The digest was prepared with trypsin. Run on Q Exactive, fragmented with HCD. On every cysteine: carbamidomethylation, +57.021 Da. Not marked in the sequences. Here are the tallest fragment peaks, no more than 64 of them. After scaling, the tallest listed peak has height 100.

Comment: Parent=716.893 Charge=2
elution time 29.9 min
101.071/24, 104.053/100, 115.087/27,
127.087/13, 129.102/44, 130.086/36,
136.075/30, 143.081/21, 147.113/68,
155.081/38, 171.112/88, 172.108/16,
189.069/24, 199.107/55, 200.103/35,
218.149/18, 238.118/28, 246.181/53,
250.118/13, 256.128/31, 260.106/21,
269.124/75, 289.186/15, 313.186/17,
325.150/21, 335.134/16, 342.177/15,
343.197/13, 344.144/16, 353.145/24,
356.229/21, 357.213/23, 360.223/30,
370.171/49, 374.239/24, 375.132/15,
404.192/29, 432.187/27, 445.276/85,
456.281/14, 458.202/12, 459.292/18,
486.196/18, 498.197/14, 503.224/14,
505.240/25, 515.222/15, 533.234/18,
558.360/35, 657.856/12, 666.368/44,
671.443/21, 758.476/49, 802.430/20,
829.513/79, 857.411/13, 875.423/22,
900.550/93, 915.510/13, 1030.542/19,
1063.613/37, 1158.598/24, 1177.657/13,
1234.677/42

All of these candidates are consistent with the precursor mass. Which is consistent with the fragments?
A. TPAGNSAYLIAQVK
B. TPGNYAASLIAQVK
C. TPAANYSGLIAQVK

Answer: B

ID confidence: very high, 99%
Assigned peaks: 101.07 [imm Q], 115.09 [internal-AA-CO], 127.09 [internal-PG-CO], 129.10 [y1-H2O], 130.09 [y1-NH3], 136.08 [imm Y], 143.08 [internal-AA], 147.11 [y1], 155.08 [internal-PG], 171.11 [a2], 172.11 [internal-AQ-CO], 199.11 [b2], 200.10 [internal-AQ], 238.12 [b3-H2O], 246.18 [y2], 256.13 [b3], 269.12 [internal-PGN], 313.19 [internal-IAQ], 335.13 [internal-GNY], 342.18 [a4], 343.20 [internal-AASL], 353.15 [b4-NH3], 356.23 [y3-H2O], 357.21 [y3-NH3], 370.17 [b4], 374.24 [y3], 432.19 [internal-PGNY], 445.28 [y4], 503.22 [internal-PGNYA], 505.24 [a5], 515.22 [b5-H2O], 533.23 [b5], 558.36 [y5], 657.86 [y13-NH3++], 666.37 [y13++], 671.44 [y6], 758.48 [y7], 829.51 [y8], 857.41 [b9-H2O], 875.42 [b9], 900.55 [y9], 1063.61 [y10], 1177.66 [y11], 1234.68 [y12]